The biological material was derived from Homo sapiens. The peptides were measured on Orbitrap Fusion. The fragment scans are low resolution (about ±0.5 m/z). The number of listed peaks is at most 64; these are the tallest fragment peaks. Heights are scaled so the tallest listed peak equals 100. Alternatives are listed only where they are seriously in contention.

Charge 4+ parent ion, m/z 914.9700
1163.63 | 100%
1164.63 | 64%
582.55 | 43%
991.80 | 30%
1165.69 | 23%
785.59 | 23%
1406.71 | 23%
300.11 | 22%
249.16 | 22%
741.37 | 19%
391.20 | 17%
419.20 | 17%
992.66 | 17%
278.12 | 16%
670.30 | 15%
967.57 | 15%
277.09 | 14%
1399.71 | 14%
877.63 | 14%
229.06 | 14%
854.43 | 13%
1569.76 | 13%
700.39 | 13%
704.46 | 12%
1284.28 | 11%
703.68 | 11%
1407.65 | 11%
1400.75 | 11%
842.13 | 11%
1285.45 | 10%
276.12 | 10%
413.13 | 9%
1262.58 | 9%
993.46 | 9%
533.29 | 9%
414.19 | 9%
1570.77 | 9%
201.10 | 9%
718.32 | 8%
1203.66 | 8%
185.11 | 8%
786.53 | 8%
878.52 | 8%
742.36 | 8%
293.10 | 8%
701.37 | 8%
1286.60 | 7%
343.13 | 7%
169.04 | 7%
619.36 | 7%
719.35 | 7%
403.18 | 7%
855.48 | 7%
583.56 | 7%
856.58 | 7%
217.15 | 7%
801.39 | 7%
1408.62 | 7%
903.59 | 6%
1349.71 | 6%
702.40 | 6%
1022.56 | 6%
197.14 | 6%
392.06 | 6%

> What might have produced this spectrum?
LYNLDVFQYELYNPMALYGSVPVLLAHNPHR(+10.01)
Confidence: firm, 99%

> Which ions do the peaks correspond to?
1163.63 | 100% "y10"
1164.63 | 64% "y10 iso1"
582.55 | 43% "y10(2+)"
991.80 | 30% "y18(2+)"
1165.69 | 23% "n/a"
785.59 | 23% "y14(2+) or y21-H2O(3+)"
1406.71 | 23% "y13"
300.11 | 22% "n/a"
249.16 | 22% "a2"
741.37 | 19% "y6"
391.20 | 17% "b3"
419.20 | 17% "y3"
992.66 | 17% "n/a"
278.12 | 16% "n/a"
670.30 | 15% "y5"
967.57 | 15% "y8"
277.09 | 14% "b2"
1399.71 | 14% "n/a"
877.63 | 14% "y16(2+)"
229.06 | 14% "n/a"
854.43 | 13% "y7"
1569.76 | 13% "y14"
700.39 | 13% "n/a"
704.46 | 12% "n/a"
1284.28 | 11% "n/a"
703.68 | 11% "n/a"
1407.65 | 11% "y13 iso1"
1400.75 | 11% "n/a"
842.13 | 11% "y15(2+)"
1285.45 | 10% "n/a"
276.12 | 10% "n/a"
413.13 | 9% "n/a"
1262.58 | 9% "y11"
993.46 | 9% "n/a"
533.29 | 9% "y4"
414.19 | 9% "n/a"
1570.77 | 9% "y14 iso1"
201.10 | 9% "n/a"
718.32 | 8% "b6"
1203.66 | 8% "n/a"
185.11 | 8% "y1"
786.53 | 8% "n/a"
878.52 | 8% "n/a"
742.36 | 8% "y6 iso1"
293.10 | 8% "n/a"
701.37 | 8% "n/a"
1286.60 | 7% "n/a"
343.13 | 7% "n/a"
169.04 | 7% "n/a"
619.36 | 7% "b5"
719.35 | 7% "n/a"
403.18 | 7% "n/a"
855.48 | 7% "y7 iso1"
583.56 | 7% "n/a"
856.58 | 7% "n/a"
217.15 | 7% "n/a"
801.39 | 7% "n/a"
1408.62 | 7% "n/a"
903.59 | 6% "n/a"
1349.71 | 6% "y12"
702.40 | 6% "n/a"
1022.56 | 6% "n/a"
197.14 | 6% "n/a"
392.06 | 6% "b3 iso1"

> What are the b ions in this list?
b2, b3, b5 and b6.

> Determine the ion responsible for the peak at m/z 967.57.
At m/z 967.57 the ion is y8, which denotes the last 8 residues (LLAHNPHR), charge 1+.

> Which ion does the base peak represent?
m/z 1163.63 corresponds to y10, i.e. the last 10 residues (PVLLAHNPHR), charge 1+.

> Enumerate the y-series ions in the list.
y1, y3, y4, y5, y6, y7, y8, y10, y11, y12, y13, y14, y15, y16 and y18.